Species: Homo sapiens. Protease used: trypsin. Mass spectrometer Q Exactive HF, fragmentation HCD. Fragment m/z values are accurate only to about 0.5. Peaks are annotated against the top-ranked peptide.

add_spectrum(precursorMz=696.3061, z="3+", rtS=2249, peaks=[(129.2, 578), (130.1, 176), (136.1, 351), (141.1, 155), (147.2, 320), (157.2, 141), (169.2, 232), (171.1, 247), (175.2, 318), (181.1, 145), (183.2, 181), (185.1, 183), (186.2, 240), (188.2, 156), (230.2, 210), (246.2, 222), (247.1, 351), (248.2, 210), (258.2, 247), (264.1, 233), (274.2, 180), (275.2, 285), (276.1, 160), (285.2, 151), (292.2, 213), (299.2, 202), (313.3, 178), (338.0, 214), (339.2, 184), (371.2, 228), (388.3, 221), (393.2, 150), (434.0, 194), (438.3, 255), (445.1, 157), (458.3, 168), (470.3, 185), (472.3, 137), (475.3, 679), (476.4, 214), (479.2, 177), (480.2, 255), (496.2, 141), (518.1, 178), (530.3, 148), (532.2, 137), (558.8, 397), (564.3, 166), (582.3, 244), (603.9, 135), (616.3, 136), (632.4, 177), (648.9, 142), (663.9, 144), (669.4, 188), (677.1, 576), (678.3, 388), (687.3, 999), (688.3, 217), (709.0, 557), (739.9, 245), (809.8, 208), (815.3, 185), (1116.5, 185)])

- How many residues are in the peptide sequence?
  Length: 17 residues.

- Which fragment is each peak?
  175.2: y1
338.0: y2
475.3: y3
687.3: y5
815.3: y6
530.3: y8 2+
1116.5: y9
558.8: y9 2+
616.3: y10 2+
739.9: y12 2+
292.2: b2
157.2: y1-H2O
458.3: y3-NH3
669.4: y5-H2O
274.2: b2-H2O
275.2: b2-NH3
264.1: a2
136.1: imm. Y
476.4: y3 13C
688.3: y5 13C

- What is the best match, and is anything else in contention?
  QYLGM(ox)SC(cam)DGPFKPDHYR
Confidence: 99%

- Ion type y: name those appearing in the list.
  y1, y2, y3, y5, y6, y8, y9, y10 and y12.

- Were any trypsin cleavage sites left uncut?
  Missed sites: 0.